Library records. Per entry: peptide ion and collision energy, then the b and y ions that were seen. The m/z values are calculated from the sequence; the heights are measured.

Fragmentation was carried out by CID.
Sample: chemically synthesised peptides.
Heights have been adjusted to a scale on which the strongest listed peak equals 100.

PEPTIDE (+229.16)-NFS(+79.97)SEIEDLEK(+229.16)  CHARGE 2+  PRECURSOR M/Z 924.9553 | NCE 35
Masse 618.40 Int. 100 y3
Masse 376.28 Int. 68 y1
Masse 1191.63 Int. 65 y8
Masse 862.47 Int. 46 y5
Masse 1231.51 Int. 37 b8
Masse 733.43 Int. 35 y4
Masse 975.56 Int. 33 y6
Masse 874.35 Int. 27 b5
Masse 505.32 Int. 22 y2
Masse 491.28 Int. 21 b2
Masse 1116.48 Int. 18 b7
Masse 344.21 Int. 15 b1
Masse 1473.63 Int. 15 b10
Masse 1104.60 Int. 13 y7
Masse 987.44 Int. 12 b6
Masse 1358.63 Int. 8 y9
Masse 753.35 Int. 6 y10^2+
Masse 658.28 Int. 4 b3
Masse 745.31 Int. 4 b4
Masse 1344.59 Int. 4 b9
Masse 1505.70 Int. 4 y10
Masse 431.74 Int. 2 y5^2+
Masse 596.32 Int. 2 y8^2+
Masse 679.82 Int. 2 y9^2+
Masse 552.80 Int. 1 y7^2+

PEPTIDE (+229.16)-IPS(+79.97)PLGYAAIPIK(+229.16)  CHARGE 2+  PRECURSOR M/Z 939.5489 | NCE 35
Masse 586.41 Int. 100 y3
Masse 1271.79 Int. 76 y10
Masse 817.44 Int. 56 b5
Masse 841.57 Int. 53 y6
Masse 719.90 Int. 47 y11^2+
Masse 343.25 Int. 45 b1
Masse 376.28 Int. 38 y1
Masse 1292.69 Int. 36 b10
Masse 1535.84 Int. 35 y12
Masse 768.43 Int. 26 y12^2+
Masse 587.87 Int. 24 y9^2+
Masse 1438.79 Int. 24 y11
Masse 699.50 Int. 19 y4
Masse 874.46 Int. 16 b6
Masse 1061.66 Int. 16 y8
Masse 770.53 Int. 15 y5
Masse 1004.63 Int. 10 y7
Masse 1502.82 Int. 10 b12
Masse 1179.60 Int. 9 b9
Masse 1108.56 Int. 8 b8
Masse 489.36 Int. 6 y2
Masse 636.40 Int. 6 y10^2+
Masse 531.33 Int. 5 y8^2+
Masse 1037.53 Int. 5 b7
Masse 607.31 Int. 3 b3
Masse 1174.74 Int. 2 y9
Masse 1389.74 Int. 2 b11
Masse 704.36 Int. 1 b4

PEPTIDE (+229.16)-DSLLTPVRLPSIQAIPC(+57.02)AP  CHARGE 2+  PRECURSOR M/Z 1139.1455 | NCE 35
Masse 917.55 Int. 100 b15^2+
Masse 1834.10 Int. 53 b15
Masse 861.01 Int. 52 b14^2+
Masse 1081.61 Int. 52 b18^2+
Masse 1046.10 Int. 21 b17^2+
Masse 825.49 Int. 15 b13^2+
Masse 444.19 Int. 11 y4
Masse 1518.85 Int. 11 y14
Masse 759.45 Int. 7 b5
Masse 658.40 Int. 6 b4
Masse 1224.75 Int. 5 b9
Masse 545.31 Int. 4 b3
Masse 966.08 Int. 4 b16^2+
Masse 1521.92 Int. 4 b12
Masse 1619.89 Int. 4 y15
Masse 1111.67 Int. 3 b8
Masse 1649.98 Int. 3 b13
Masse 1721.02 Int. 3 b14
Masse 345.20 Int. 2 b1
Masse 432.23 Int. 2 b2
Masse 761.46 Int. 2 b12^2+
Masse 955.57 Int. 2 b7
Masse 1933.09 Int. 2 y18
Masse 1322.72 Int. 1 y12
Masse 1732.98 Int. 1 y16

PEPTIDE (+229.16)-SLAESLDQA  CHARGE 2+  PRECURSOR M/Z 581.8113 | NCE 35
Masse 830.48 Int. 100 b6
Masse 630.37 Int. 53 b4
Masse 945.51 Int. 35 b7
Masse 717.40 Int. 29 b5
Masse 501.32 Int. 20 b3
Masse 333.14 Int. 17 y3
Masse 533.26 Int. 16 y5
Masse 218.11 Int. 7 y2
Masse 317.20 Int. 6 b1
Masse 430.29 Int. 6 b2
Masse 662.30 Int. 6 y6
Masse 446.22 Int. 5 y4
Masse 733.34 Int. 2 y7

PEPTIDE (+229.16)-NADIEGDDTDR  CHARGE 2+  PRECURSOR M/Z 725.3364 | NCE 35
Masse 530.28 Int. 100 b3
Masse 920.40 Int. 79 y8
Masse 1059.48 Int. 61 b8
Masse 944.45 Int. 60 b7
Masse 506.22 Int. 49 y4
Masse 772.40 Int. 44 b5
Masse 1275.55 Int. 39 b10
Masse 391.19 Int. 38 y3
Masse 678.27 Int. 36 y6
Masse 643.36 Int. 21 b4
Masse 415.25 Int. 7 b2
Masse 807.31 Int. 7 y7
Masse 1035.42 Int. 7 y9
Masse 621.25 Int. 6 y5
Masse 829.43 Int. 5 b6
Masse 344.21 Int. 4 b1
Masse 1106.46 Int. 4 y10
Masse 1160.53 Int. 4 b9
Masse 553.73 Int. 3 y10^2+
Masse 290.15 Int. 2 y2

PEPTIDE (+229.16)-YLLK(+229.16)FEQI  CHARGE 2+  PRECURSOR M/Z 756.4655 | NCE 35
Masse 690.92 Int. 100 b7^2+
Masse 626.89 Int. 58 b6^2+
Masse 488.83 Int. 19 b4^2+
Masse 893.53 Int. 19 y5
Masse 506.32 Int. 18 b2
Masse 393.23 Int. 17 b1
Masse 1006.61 Int. 17 y6
Masse 1119.70 Int. 17 y7
Masse 619.40 Int. 14 b3
Masse 562.37 Int. 13 b5^2+
Masse 976.66 Int. 5 b4
Masse 1252.77 Int. 5 b6
Masse 1123.73 Int. 2 b5

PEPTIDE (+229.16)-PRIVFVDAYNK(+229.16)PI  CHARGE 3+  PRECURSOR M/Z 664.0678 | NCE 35
Masse 881.52 Int. 100 b11^2+
Masse 528.82 Int. 41 b7^2+
Masse 564.34 Int. 29 b8^2+
Masse 702.90 Int. 24 b10^2+
Masse 645.87 Int. 20 b9^2+
Masse 934.56 Int. 13 y6
Masse 700.46 Int. 11 y4
Masse 229.15 Int. 10 y2
Masse 586.41 Int. 10 y3
Masse 471.31 Int. 7 b6^2+
Masse 863.52 Int. 7 y5
Masse 648.36 Int. 4 y9^2+
Masse 1056.64 Int. 4 b7
Masse 1127.68 Int. 4 b8
Masse 421.78 Int. 3 b5^2+
Masse 842.54 Int. 3 b5
Masse 941.61 Int. 3 b6
Masse 1049.58 Int. 3 y7
Masse 596.41 Int. 1 b3
Masse 695.48 Int. 1 b4